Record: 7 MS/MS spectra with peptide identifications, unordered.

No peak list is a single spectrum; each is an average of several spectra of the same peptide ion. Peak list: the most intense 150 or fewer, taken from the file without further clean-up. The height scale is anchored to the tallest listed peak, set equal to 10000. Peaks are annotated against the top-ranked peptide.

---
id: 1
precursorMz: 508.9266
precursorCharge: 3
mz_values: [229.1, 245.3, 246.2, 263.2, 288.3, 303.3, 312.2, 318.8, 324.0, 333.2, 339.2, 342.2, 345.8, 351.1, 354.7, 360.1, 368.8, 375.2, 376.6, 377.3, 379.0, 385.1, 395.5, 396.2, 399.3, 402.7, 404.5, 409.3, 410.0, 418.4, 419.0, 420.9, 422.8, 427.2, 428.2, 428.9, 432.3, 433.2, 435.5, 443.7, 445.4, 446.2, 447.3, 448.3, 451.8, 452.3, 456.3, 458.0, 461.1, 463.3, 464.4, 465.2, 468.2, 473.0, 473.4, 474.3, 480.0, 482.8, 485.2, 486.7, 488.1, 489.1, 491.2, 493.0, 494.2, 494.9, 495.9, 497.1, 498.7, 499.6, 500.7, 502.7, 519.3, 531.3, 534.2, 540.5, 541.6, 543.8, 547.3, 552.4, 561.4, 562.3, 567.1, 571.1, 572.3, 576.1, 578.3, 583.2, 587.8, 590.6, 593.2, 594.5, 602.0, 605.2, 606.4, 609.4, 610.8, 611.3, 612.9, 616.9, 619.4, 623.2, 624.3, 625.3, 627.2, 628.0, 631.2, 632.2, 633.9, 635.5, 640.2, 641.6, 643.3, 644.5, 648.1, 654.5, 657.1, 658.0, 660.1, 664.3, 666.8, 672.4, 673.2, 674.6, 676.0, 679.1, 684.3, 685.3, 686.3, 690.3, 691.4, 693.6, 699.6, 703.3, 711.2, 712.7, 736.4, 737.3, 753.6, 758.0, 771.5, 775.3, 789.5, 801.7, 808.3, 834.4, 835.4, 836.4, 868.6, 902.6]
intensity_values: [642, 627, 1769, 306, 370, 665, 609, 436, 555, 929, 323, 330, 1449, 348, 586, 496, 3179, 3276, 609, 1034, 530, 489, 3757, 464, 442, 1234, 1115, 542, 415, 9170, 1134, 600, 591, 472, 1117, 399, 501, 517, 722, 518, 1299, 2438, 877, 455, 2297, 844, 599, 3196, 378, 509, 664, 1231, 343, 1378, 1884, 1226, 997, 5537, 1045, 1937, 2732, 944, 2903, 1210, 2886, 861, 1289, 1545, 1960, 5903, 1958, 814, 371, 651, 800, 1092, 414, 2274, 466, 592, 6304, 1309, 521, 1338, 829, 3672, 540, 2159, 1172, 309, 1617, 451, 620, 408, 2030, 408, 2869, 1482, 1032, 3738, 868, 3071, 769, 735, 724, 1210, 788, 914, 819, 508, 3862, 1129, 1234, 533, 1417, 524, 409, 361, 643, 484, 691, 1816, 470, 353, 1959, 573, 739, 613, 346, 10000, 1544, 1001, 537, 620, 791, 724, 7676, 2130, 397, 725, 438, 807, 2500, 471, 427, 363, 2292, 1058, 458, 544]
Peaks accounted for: y2 246.2 | y3 375.2 | y4 446.2 | y5 561.4 | y6 690.3 | y7++ 395.5 | y8++ 451.8 | b4 465.2 | b6 623.2 | b7 736.4 | b7++ 368.8 | b8 835.4 | b8++ 418.4 | b9++ 482.8 | b10++ 540.5 | b11++ 576.1 | b12++ 640.2 | b13++ 676.0 | y4-H2O 428.2 | y4 isotope 447.3 | y5 isotope 562.3 | b6 isotope 624.3 | y6 isotope 691.4 | b7 isotope 737.3 | b8 isotope 836.4
Candidates, best first:
1. HDLVSALVEDAEAR | 99%
Modified residues: none | Elemental formula: C64H105N19O24 | Protein: DNA mismatch repair protein msh2 (msh2, O74773)

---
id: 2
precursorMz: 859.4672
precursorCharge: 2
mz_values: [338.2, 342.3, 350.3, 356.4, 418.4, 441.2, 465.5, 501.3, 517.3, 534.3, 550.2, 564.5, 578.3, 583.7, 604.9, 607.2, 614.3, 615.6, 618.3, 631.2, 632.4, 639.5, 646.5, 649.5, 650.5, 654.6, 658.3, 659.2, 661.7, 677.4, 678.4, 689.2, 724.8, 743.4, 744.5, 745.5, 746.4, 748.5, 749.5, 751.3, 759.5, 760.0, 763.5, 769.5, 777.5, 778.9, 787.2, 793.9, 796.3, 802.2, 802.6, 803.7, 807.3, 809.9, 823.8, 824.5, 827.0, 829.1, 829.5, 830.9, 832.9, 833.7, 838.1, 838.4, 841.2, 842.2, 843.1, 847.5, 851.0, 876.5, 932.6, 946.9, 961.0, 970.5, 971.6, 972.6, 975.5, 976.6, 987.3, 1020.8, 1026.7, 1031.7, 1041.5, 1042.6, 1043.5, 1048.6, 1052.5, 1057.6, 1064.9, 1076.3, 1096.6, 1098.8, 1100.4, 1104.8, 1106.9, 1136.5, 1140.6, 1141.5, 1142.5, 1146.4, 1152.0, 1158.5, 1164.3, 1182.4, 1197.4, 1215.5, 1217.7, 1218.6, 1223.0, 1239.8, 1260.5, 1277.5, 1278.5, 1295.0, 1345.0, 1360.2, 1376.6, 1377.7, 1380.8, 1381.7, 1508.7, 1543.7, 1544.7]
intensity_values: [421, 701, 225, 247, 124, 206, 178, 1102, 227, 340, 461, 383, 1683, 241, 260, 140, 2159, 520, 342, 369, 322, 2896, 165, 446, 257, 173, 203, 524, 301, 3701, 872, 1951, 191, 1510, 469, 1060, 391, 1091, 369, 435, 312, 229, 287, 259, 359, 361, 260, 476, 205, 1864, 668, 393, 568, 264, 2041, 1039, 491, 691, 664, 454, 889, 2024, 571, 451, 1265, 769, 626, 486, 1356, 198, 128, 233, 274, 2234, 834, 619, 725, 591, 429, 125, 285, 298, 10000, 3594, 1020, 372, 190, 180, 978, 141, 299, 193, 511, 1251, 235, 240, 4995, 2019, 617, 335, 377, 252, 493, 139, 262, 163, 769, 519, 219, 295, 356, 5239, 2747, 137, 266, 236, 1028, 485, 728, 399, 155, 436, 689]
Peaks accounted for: y2 338.2 | y3 501.3 | y4 614.3 | y5 743.4 | y7 970.5 | y8 1041.5 | y9 1140.6 | y10 1277.5 | y10++ 639.5 | y11 1376.6 | y11++ 689.2 | y12++ 745.5 | y13++ 802.2 | b3 342.3 | b4 441.2 | b5 578.3 | b6 677.4 | b7 748.5 | b9 975.5 | b11 1217.7 | b12 1380.8 | y6-H2O 838.4 | a6 649.5 | b6 isotope 678.4 | y5 isotope 744.5 | b7 isotope 749.5 | y7 isotope 971.6 | y8 isotope 1042.6 | y9 isotope 1141.5 | b11 isotope 1218.6 | y10 isotope 1278.5 | y11 isotope 1377.7 | b12 isotope 1381.7
Candidates, best first:
1. DIIVHVANLELYYR | 99%
Modified residues: none | Elemental formula: C80H124N20O22 | Protein: Probable clathrin heavy chain (chc1, Q10161)

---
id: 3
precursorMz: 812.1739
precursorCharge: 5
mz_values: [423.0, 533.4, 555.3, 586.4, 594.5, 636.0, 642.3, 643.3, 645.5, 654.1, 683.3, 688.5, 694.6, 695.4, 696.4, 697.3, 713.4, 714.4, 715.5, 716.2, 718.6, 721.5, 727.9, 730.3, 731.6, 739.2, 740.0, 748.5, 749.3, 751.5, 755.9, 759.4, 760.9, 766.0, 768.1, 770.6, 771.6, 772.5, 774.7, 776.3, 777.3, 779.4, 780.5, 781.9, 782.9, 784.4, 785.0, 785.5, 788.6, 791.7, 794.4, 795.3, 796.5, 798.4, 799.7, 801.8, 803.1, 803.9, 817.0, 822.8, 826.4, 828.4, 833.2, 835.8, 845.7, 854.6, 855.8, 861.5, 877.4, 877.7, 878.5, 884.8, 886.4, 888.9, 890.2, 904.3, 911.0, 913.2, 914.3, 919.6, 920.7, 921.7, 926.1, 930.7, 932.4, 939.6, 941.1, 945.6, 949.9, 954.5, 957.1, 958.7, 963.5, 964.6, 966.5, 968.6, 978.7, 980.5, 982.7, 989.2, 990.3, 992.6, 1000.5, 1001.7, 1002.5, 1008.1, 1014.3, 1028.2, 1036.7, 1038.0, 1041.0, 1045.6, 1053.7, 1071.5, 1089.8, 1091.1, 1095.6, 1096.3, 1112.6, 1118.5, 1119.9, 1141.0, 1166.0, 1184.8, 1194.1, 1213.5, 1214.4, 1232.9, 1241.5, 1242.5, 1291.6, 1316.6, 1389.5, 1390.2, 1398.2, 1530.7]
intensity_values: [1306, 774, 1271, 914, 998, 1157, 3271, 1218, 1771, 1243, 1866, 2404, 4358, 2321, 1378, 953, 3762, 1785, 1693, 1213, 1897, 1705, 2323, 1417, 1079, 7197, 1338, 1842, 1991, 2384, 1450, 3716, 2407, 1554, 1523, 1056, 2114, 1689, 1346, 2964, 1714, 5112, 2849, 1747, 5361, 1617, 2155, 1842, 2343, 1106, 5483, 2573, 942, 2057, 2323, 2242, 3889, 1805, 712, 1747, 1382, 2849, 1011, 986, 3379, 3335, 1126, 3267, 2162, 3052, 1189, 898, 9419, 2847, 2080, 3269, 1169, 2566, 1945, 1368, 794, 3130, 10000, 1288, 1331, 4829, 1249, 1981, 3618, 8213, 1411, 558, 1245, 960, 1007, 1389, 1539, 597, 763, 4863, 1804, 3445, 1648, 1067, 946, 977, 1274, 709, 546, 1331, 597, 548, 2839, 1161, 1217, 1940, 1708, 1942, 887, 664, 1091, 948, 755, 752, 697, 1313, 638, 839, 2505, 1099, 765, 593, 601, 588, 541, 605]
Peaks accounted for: y4 555.3 | y5 642.3 | y6 713.4 | y7 826.4 | y9 1000.5 | y10 1071.5 | y14 1389.5 | y17++ 845.7 | y19++ 939.6 | y20++ 989.2 | y21++ 1053.7 | y23++ 1166.0 | b21++ 1041.0 | b21+++ 694.6 | b23++ 1141.0 | b24++ 1184.8 | b25++ 1241.5 | b26+++ 861.5 | y5 isotope 643.3 | y6 isotope 714.4
Candidates, best first:
1. FPLSAGAGASSHSEETTPSHEVTSNVSSGSSASSLASNEHR | 99%
Modified residues: none | Elemental formula: C165H258N52O68 | Protein: CUE domain-containing protein 4, mitochondrial (SPCC4G3.13c, P87238)

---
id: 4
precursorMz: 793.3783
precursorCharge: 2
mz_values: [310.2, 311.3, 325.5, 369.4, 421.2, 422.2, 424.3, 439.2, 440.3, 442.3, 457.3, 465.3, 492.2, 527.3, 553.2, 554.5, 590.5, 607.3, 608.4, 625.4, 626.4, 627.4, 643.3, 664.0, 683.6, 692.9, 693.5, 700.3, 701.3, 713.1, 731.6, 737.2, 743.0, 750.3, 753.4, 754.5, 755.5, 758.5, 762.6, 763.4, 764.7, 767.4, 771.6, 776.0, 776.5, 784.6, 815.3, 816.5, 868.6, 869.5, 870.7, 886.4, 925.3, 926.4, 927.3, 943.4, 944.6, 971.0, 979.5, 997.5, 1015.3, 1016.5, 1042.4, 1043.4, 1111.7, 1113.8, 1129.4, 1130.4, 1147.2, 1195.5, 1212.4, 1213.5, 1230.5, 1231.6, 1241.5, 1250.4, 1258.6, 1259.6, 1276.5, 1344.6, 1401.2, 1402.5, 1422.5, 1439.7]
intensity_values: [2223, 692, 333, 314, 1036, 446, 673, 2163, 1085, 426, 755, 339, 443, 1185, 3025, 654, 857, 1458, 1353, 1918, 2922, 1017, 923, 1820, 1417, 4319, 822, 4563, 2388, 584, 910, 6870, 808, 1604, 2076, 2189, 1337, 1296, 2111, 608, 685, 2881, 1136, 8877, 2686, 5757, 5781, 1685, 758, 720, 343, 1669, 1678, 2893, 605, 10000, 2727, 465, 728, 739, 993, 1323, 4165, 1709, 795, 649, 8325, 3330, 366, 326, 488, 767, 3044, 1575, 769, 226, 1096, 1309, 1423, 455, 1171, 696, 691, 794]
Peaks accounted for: y2 310.2 | y4 553.2 | y5 700.3 | y6 815.3 | y7 943.4 | y8 1042.4 | y9 1129.4 | y10 1230.5 | y11 1344.6 | b5 457.3 | b7 643.3 | b9 886.4 | b12 1276.5 | b13 1439.7 | y3-H2O 421.2 | y10-NH3 1213.5 | b6-NH3 527.3 | b8-H2O 753.4 | b10-NH3 1016.5 | b12-H2O 1258.6 | b12-NH3 1259.6 | b13-NH3 1422.5 | y3 or b5-H2O 439.2 | parent-H2O++ 784.6 | y7 isotope 944.6 | y8 isotope 1043.4 | y9 isotope 1130.4 | y10 isotope 1231.6
Candidates, best first:
1. ALGNTSVQDFNEYK | 99%
Modified residues: none | Elemental formula: C69H104N18O25 | Protein: E3 ubiquitin-protein ligase ptr1 (ptr1, O13834)

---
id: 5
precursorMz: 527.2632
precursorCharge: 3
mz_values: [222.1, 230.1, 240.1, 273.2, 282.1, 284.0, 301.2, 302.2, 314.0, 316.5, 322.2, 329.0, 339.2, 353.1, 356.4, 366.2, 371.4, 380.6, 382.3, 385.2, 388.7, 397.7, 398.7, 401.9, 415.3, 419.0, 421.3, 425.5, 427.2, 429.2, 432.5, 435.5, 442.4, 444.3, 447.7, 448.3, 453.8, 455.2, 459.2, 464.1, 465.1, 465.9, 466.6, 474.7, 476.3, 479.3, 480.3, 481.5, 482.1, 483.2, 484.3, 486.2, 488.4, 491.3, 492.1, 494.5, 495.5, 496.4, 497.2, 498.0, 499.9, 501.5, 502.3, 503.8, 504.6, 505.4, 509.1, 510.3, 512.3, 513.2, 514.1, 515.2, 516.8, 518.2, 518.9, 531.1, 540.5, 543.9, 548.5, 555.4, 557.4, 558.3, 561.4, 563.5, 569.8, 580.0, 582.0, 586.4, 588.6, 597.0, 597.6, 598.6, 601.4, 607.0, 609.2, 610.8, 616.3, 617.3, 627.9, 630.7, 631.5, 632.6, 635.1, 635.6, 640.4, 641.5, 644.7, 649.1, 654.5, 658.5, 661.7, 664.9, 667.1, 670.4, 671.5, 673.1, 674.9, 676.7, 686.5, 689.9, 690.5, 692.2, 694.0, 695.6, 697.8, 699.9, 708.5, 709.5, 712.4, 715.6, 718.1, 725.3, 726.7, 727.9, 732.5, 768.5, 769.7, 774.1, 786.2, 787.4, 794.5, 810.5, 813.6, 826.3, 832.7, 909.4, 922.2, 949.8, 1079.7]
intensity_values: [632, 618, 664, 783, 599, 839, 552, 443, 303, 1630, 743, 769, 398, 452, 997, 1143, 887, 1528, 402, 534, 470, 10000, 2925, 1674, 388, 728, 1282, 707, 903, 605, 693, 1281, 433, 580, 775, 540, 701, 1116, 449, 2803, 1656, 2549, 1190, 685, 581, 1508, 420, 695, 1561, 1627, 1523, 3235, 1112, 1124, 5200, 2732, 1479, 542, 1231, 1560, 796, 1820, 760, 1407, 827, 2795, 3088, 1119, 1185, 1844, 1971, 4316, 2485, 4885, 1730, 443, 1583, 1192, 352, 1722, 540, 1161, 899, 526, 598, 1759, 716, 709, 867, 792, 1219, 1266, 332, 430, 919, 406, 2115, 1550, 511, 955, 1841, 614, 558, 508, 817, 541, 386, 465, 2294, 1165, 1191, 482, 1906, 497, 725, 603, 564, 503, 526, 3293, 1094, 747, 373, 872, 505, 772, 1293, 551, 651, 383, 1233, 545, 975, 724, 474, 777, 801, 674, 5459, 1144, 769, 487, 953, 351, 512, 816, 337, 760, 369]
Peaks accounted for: y4 494.5 | y5 631.5 | y5++ 316.5 | y6 794.5 | y9 1079.7 | y12++ 726.7 | b5 501.5 | b6 558.3 | b7 671.5 | b10++ 543.9 | b12++ 667.1 | y9++ or b6-H2O 540.5 | y5 isotope 632.6
Candidates, best first:
1. AGEKDGIDYHFVTK | 99%
Modified residues: none | Elemental formula: C71H106N18O23 | Protein: Guanylate kinase (SPBC1198.05, Q9P6I5)

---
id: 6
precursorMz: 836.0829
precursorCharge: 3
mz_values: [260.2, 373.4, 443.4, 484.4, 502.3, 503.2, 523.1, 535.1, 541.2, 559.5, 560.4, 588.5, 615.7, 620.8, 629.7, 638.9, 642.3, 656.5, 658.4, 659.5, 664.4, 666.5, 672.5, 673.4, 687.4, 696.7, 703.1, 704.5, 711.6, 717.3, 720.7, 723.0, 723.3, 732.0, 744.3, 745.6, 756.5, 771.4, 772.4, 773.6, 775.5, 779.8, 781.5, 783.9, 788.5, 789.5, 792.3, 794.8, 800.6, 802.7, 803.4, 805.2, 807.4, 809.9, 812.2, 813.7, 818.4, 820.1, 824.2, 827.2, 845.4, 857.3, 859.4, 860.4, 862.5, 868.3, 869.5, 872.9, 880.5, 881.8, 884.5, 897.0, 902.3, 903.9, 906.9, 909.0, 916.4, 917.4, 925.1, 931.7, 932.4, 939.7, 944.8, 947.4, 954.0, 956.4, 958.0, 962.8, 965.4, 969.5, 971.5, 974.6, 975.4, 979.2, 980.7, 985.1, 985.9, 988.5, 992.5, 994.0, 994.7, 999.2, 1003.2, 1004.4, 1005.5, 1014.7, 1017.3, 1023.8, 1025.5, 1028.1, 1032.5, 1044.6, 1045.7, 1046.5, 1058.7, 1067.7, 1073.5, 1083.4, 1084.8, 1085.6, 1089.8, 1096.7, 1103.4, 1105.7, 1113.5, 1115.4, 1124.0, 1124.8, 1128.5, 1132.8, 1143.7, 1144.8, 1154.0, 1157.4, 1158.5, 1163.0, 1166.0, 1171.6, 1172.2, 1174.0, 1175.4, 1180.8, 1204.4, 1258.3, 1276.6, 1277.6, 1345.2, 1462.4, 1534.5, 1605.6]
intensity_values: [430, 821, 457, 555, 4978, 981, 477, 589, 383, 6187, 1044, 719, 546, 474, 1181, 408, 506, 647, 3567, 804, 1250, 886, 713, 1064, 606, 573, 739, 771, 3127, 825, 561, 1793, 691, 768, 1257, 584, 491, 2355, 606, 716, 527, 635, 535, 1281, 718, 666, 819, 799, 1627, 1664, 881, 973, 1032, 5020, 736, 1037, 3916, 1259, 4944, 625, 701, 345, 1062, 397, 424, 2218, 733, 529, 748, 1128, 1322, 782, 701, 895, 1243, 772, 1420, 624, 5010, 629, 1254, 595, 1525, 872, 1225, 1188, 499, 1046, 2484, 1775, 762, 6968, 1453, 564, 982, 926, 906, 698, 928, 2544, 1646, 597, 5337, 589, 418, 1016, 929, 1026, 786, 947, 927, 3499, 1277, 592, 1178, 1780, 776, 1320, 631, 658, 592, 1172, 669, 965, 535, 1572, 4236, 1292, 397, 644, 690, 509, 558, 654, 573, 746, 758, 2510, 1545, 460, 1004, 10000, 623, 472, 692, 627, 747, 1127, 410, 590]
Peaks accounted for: y2 260.2 | y3 373.4 | y4 502.3 | y5 559.5 | y6 658.4 | y7 771.4 | y8 884.5 | y9 1044.6 | y10 1143.7 | y12++ 666.5 | y14++ 745.6 | y20++ 1032.5 | y21++ 1096.7 | b8 744.3 | b9 845.4 | b10 902.3 | b11 1017.3 | b13 1175.4 | b14 1276.6 | b14++ 638.9 | b18++ 868.3 | b19++ 925.1 | b20++ 974.6 | b21++ 1003.2 | b22++ 1067.7 | b23++ 1124.0 | b24++ 1180.8 | b16-H2O++ 723.0 | b18-H2O++ 859.4 | b20-H2O++ 965.4 | b21-H2O++ 994.0 | b22-H2O++ 1058.7 | b24-H2O++ 1171.6 | b15-H2O++ or b7 673.4 | y4 isotope 503.2 | y5 isotope 560.4 | y6 isotope 659.5 | y7 isotope 772.4 | y9 isotope 1045.7 | y10 isotope 1144.8 | b14 isotope 1277.6
Candidates, best first:
1. AATAQDDATGDGTTSVC[Carbamidomethyl]LLVGELLK | 99%
Modified residues: carbamidomethylation on C17 | Elemental formula: C104H176N28O41S | Protein: T-complex protein 1 subunit zeta (cct6, O94515)

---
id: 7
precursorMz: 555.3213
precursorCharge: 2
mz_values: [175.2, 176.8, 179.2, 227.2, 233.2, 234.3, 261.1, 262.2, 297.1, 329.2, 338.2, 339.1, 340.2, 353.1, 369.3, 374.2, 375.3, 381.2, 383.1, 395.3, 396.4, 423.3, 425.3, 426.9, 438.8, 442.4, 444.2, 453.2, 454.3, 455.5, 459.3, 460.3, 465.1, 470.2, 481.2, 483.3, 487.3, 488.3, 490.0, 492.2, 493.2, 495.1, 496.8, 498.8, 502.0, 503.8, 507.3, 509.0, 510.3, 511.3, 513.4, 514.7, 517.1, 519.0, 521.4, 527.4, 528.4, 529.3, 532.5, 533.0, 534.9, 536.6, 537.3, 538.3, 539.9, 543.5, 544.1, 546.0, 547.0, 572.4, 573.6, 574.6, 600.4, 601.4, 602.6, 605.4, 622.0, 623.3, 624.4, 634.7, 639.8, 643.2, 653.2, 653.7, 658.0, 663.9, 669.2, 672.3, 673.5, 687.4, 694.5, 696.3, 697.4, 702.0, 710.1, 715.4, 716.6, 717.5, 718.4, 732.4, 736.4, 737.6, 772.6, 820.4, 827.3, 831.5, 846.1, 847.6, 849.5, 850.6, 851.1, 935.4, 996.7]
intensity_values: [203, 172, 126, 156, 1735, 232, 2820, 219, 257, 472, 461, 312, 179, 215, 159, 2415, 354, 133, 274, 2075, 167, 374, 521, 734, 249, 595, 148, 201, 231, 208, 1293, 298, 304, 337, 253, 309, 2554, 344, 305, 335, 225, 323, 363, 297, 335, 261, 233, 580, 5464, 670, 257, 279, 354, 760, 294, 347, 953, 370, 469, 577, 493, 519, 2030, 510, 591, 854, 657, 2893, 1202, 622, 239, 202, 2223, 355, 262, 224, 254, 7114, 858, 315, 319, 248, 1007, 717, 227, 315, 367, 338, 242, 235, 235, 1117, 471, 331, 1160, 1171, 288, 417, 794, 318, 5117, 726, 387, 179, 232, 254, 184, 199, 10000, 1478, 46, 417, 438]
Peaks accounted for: y1 175.2 | y2 338.2 | y3 395.3 | y4 510.3 | y5 623.3 | y6 736.4 | y7 849.5 | b2 261.1 | b3 374.2 | b4 487.3 | b5 600.4 | b6 715.4 | y4-H2O 492.2 | y6-H2O 718.4 | y7-H2O 831.5 | a2 233.2 | a4 459.3 | b3 isotope 375.3 | y3 isotope 396.4 | b4 isotope 488.3 | y4 isotope 511.3 | b5 isotope 601.4 | y5 isotope 624.4 | b6 isotope 716.6 | y6 isotope 737.6 | y7 isotope 850.6
Candidates, best first:
1. IFLLLDGYR | 99%
Modified residues: none | Elemental formula: C54H84N12O13 | Protein: Nucleolar protein 9 (nop9, Q92347)

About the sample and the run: organism=Schizosaccharomyces pombe. Spectra were acquired by CID fragmentation. MS2 resolution: low (0.5 m/z tolerance).